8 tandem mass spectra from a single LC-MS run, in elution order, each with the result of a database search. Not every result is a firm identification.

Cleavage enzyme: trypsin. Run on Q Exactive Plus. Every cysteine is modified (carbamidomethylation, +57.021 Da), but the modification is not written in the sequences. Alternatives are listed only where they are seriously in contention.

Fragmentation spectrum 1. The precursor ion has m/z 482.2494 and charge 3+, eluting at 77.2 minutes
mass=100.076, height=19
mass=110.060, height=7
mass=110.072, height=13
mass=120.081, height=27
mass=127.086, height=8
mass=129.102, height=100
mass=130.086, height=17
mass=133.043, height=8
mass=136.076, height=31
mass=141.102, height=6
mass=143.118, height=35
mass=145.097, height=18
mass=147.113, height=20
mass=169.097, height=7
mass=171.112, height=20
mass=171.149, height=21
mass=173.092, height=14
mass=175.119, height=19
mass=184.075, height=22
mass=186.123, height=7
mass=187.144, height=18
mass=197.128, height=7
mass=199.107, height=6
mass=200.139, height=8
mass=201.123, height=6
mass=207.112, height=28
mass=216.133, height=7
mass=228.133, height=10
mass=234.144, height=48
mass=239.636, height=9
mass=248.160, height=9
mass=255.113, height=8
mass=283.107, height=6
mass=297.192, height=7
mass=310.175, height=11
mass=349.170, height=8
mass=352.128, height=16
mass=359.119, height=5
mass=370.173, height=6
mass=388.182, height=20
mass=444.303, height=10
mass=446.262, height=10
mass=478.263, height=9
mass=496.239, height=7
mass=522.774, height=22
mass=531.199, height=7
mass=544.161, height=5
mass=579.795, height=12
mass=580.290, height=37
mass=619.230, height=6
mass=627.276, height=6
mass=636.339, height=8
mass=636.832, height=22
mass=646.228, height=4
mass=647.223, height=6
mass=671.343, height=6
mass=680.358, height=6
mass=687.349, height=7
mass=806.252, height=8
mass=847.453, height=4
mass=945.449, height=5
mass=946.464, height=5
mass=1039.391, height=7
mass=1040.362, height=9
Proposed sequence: ATIDQN[Deamidated]LEDLRR, fair; else ATIDQ[Deamidated]NLEDLRR, speculative
Annotated peaks, taking the likeliest candidate:
a2: 145.097
b2: 173.092
y1: 175.119
y3: 444.303
y8(2+): 522.774
y9(2+): 580.290
y10(2+): 636.832
y5-NH3: 671.343
y11(2+): 687.349

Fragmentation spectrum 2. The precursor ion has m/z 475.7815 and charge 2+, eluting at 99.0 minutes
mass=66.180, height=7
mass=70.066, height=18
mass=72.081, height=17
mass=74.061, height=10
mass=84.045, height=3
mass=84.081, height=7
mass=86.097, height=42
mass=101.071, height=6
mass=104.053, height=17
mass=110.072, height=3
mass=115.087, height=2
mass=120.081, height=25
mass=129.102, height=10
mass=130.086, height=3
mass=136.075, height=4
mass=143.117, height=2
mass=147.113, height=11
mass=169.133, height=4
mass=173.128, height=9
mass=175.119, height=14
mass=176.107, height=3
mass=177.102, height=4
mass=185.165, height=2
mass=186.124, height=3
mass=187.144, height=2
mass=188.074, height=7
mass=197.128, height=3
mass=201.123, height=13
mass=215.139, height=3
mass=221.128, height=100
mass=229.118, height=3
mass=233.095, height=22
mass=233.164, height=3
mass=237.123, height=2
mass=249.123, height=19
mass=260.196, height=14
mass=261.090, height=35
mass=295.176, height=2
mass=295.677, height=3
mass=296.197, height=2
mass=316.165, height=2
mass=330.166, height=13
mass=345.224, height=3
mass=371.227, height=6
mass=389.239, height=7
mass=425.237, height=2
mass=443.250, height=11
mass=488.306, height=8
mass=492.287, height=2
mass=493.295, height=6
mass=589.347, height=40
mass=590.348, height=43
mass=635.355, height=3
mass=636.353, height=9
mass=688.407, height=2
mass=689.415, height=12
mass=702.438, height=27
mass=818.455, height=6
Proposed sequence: TFITVEIK, firm
Annotated peaks:
Imm-V: 72.081
a1: 74.061
Imm-E-H2O: 84.045
Imm-K-NH3: 84.081
Imm-L/I: 86.097
Imm-F: 120.081
y1-H2O: 129.102
y1-NH3: 130.086
y1: 147.113
int(TV-CO): 173.128
int(IT-CO): 187.144
int(IT-H2O): 197.128
int(TV): 201.123
int(IT): 215.139
a2: 221.128
int(VE): 229.118
b2: 249.123
y2: 260.196
int(TVE): 330.166
y3-H2O: 371.227
y3: 389.239
int(ITVE): 443.250
y4: 488.306
y6: 702.438

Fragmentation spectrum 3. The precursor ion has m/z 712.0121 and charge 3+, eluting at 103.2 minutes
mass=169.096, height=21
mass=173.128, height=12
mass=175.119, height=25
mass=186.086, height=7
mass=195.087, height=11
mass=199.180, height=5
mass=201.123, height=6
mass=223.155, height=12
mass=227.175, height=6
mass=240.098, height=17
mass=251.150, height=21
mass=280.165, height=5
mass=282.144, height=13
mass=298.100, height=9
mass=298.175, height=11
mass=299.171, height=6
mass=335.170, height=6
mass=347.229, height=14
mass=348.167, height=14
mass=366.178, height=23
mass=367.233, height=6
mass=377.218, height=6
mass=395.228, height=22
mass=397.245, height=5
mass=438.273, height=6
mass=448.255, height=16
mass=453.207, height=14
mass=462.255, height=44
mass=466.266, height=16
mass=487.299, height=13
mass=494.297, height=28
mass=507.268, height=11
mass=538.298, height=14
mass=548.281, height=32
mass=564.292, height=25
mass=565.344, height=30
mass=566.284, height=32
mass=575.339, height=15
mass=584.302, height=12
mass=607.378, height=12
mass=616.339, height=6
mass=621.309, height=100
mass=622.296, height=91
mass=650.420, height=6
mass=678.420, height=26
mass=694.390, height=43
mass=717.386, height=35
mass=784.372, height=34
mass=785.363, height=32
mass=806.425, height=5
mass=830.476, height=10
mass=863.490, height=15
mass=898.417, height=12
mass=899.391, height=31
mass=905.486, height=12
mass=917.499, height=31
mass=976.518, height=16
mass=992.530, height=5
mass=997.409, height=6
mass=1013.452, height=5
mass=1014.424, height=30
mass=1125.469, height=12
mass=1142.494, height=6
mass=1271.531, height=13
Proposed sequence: APPSIVLGQEQDN[Deamidated]YGGGFQR, good; else APPSIVLGQEQ[Deamidated]DNYGGGFQR, speculative
Annotated peaks, taking the likeliest candidate:
b2: 169.096
y1: 175.119
int(PSI-H2O): 280.165
int(PPS): 282.144
int(PSI): 298.175
int(LGQ): 299.171
b4-H2O: 335.170
int(PPSI): 395.228
int(PSIV): 397.245
a5: 438.273
b5-H2O: 448.255
b5: 466.266
int(PPSIV): 494.297
y4: 507.268
y5: 564.292
b6: 565.344
int(PPSIVL): 607.378
y6: 621.309
a7: 650.420
b7: 678.420
y7: 784.372
y14(2+): 785.363
b9: 863.490
y8: 899.391
b10: 992.530
y9-NH3: 997.409
y9: 1014.424
y10-NH3: 1125.469
y10: 1142.494
y11: 1271.531

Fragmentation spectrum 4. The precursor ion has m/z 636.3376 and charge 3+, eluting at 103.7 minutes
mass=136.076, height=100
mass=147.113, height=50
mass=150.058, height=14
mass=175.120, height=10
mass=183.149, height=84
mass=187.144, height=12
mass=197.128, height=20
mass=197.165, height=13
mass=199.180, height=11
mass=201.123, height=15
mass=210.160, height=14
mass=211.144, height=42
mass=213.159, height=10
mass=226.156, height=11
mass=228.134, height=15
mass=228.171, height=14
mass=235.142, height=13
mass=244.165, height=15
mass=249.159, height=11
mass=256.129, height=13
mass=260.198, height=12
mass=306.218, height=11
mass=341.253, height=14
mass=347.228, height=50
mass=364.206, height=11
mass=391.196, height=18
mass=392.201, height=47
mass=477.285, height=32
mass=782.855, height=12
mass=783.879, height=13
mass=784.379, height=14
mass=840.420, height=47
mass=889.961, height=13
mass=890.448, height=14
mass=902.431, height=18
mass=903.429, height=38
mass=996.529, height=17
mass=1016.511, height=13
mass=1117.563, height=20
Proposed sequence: KVITAFNDGLNHLDSLK + a sodium ion in place of a proton (+21.982 Da) (site open), tentative
Annotated peaks:
y1: 147.113
b2-H2O: 210.160
b2-NH3: 211.144
b2: 228.171
y2: 260.198
b3: 341.253
y3: 347.228
y14(2+): 783.879
y14(2+) iso1: 784.379
y15(2+): 840.420
y16(2+): 889.961
y9: 996.529

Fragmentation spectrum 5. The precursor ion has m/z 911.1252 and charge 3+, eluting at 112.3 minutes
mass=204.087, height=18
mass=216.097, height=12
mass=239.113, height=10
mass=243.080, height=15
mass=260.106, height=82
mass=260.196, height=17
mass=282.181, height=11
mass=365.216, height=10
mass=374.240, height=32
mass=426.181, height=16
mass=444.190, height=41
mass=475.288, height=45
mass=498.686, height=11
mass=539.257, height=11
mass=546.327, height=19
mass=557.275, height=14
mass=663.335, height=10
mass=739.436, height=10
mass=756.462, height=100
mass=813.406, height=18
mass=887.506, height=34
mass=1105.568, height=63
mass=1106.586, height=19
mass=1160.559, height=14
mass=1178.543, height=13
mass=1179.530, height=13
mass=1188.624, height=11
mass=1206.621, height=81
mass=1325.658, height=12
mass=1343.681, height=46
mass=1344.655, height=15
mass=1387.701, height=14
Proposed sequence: MQTTIKENVDNLHTSMMPLATNLK as its M+1 isotope, good
Annotated peaks:
int(TN): 216.097
int(HT): 239.113
b2-NH3: 243.080
b2: 260.106
y2: 260.196
int(PLA): 282.181
y3: 374.240
b4-H2O: 444.190
y4: 475.288
y5: 546.327
b5-H2O: 557.275
y12-H2O(2+): 663.335
y7-NH3: 739.436
y7: 756.462
b14(2+): 813.406
y8: 887.506
y10: 1105.568
b10: 1160.559
y11-H2O: 1188.624
y11: 1206.621
y12-H2O: 1325.658
y12: 1343.681
b12: 1387.701

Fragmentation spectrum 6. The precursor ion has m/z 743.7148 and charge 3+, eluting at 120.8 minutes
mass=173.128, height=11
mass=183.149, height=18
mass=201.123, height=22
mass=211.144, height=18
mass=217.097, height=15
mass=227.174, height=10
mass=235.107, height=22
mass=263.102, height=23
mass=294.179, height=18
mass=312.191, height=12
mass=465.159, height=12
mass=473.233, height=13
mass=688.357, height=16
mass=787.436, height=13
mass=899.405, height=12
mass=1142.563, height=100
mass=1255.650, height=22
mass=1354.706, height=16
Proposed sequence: FDSDPITVVLPEEVSKDNPK, good
Annotated peaks:
int(TV-CO): 173.128
int(PI-CO): 183.149
int(TV): 201.123
int(PI): 211.144
a2: 235.107
b2: 263.102
int(PIT-H2O): 294.179
int(PIT): 312.191
b4: 465.159
y4: 473.233
y6: 688.357
y7: 787.436
y10: 1142.563
y11: 1255.650
y12: 1354.706

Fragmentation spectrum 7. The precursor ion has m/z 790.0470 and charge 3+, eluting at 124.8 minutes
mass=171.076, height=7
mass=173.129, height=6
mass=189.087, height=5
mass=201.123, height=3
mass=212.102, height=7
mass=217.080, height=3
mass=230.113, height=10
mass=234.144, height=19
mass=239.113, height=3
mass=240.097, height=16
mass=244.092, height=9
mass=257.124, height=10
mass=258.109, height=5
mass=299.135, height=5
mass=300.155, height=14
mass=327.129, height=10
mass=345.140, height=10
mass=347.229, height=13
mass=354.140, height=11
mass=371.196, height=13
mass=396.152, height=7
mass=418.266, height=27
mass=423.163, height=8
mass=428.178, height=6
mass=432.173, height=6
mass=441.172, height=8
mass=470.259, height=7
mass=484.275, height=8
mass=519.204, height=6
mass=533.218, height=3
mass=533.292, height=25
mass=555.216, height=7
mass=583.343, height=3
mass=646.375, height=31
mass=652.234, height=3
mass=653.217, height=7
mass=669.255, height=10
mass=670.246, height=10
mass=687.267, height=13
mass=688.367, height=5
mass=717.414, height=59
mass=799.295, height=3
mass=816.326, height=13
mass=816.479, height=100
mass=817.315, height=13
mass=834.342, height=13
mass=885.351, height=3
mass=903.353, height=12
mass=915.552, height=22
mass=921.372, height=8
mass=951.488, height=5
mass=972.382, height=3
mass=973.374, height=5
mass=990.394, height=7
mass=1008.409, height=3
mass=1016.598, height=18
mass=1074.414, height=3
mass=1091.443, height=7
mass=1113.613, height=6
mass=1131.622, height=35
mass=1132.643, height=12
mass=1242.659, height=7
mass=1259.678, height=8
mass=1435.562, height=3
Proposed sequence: QQNSN[Deamidated]GGFSSTQDTVVALDALSK, good
Annotated peaks:
int(ST-H2O): 171.076
int(ST): 189.087
y4-NH3(2+): 201.123
int(TQ-H2O): 212.102
int(DT): 217.080
int(TQ): 230.113
y2: 234.144
b2-H2O: 239.113
b2-NH3: 240.097
int(QD): 244.092
b2: 257.124
int(ALD): 300.155
int(TQD-H2O): 327.129
int(TQD): 345.140
y3: 347.229
b3-NH3: 354.140
y4: 418.266
int(STQD): 432.173
b4-NH3: 441.172
y5: 533.292
b5-H2O: 555.216
y6: 646.375
b7-H2O: 669.255
b7-NH3: 670.246
b7: 687.267
y7: 717.414
b8-H2O: 816.326
y8: 816.479
b8-NH3: 817.315
b8: 834.342
b9-H2O: 903.353
y9: 915.552
b9: 921.372
b10-H2O: 990.394
b10: 1008.409
y10: 1016.598
b11-H2O: 1091.443
y11-H2O: 1113.613
y11: 1131.622
y12-NH3: 1242.659
y12: 1259.678
b14-H2O: 1435.562

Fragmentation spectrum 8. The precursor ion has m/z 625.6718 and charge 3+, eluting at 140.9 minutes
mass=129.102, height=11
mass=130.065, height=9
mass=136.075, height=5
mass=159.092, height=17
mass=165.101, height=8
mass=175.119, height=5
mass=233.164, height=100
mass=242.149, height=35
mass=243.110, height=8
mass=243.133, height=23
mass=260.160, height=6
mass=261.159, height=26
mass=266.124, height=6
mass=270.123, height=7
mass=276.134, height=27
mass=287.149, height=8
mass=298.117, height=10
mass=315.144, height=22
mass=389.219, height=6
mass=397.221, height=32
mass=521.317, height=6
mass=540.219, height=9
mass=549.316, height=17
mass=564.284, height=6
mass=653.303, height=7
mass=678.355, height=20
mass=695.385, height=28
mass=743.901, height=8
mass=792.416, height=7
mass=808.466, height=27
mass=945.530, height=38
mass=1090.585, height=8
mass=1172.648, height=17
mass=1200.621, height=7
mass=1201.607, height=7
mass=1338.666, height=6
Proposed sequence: IFQWQNIHLAGGLHQL, firm
Annotated peaks:
Imm-W: 159.092
a2: 233.164
y2-H2O: 242.149
int(QN): 243.110
y2-NH3: 243.133
y2: 260.160
b2: 261.159
int(HQ): 266.124
int(FQ): 276.134
int(QW-CO): 287.149
int(QW): 315.144
b3: 389.219
y3: 397.221
y7-NH3: 678.355
y7: 695.385
y13(2+): 743.901
y8: 808.466
y9: 945.530
y11: 1172.648